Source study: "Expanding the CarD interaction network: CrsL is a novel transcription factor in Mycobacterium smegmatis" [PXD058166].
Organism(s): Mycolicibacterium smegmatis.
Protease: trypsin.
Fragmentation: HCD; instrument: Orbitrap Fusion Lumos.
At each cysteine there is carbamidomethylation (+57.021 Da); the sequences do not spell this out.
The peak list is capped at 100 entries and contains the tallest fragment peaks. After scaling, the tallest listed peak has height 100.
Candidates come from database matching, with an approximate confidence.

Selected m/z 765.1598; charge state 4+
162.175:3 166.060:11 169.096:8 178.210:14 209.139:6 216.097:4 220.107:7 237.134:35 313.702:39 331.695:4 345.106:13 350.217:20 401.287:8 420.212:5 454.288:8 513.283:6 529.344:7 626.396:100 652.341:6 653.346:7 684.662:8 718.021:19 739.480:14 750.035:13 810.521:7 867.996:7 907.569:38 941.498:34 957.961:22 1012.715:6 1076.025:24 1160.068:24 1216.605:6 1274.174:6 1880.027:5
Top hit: VHLYDAFGYKESDRVIAADPAIPQLLR
ID confidence: highly likely, 90%
Other contenders: none found
PTMs: none | Chemical formula: C140H217N37O40 | Precursor error: +0.6 ppm | Matched intensity: 68% | Bonds covered: 10 of 26 | Organism: Mycolicibacterium smegmatis | Order not shown by the fragments: V1-H2, D5-E11, S12-D19, L25-R27
Interpreted peaks: [(401.287, "y3 +LLR"), (529.344, "y4 +Q"), (626.396, "y5 +P"), (313.702, "y5^2"), (739.480, "y6 +I"), (810.521, "y7 +A"), (907.569, "y8 +P"), (454.288, "y8^2"), (867.996, "y16^2"), (237.134, "b2 +VH"), (350.217, "b3 +L"), (513.283, "b4 +Y"), (1076.025, "b19^2"), (750.035, "b20^3 +P"), (1160.068, "b21^2 +A"), (1216.605, "b22^2 +I"), (209.139, "a2"), (169.096, "internal PA")]